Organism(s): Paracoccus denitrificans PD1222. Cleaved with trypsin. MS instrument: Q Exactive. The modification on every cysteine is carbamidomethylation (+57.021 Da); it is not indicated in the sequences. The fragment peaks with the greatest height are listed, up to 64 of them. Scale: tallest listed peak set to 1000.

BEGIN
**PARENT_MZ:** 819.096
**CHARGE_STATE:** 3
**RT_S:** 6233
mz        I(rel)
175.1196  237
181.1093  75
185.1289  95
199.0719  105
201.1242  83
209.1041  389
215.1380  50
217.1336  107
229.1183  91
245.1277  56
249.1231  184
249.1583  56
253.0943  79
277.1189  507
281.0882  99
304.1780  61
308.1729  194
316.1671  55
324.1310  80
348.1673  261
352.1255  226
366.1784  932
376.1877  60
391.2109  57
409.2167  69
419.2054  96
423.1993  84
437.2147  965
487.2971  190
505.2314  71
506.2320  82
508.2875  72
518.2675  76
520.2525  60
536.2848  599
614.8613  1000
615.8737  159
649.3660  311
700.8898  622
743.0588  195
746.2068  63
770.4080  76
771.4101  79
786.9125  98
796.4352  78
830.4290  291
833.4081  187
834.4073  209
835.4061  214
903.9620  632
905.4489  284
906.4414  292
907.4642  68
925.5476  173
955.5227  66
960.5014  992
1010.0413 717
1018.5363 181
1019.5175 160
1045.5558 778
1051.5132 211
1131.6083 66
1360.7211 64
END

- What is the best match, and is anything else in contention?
  LDHAVLFSGDGDFRPLVEALQR
Match confidence: firm, 99%

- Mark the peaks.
  y1 (175.1196); internal-HA-CO (181.1093); internal-AL (185.1289); a2 (201.1242); internal-HA (209.1041); b2 (229.1183); internal-DH (253.0943); internal-FR (304.1780); internal-HAV (308.1729); internal-DHA (324.1310); b3-H2O (348.1673); b3 (366.1784); a4 (409.2167); b4-H2O (419.2054); internal-DHAV (423.1993); b4 (437.2147); y4 (487.2971); a5 (508.2875); b5-H2O (518.2675); b5 (536.2848); y10++ (614.8613); b6 (649.3660); y12++ (700.8898); y20+++ (743.0588); y14++ (786.9125); b7 (796.4352); y15++ (830.4290); y16++ (903.9620); y8 (925.5476); y17++ (960.5014); y18++ (1010.0413); y19++ (1045.5558)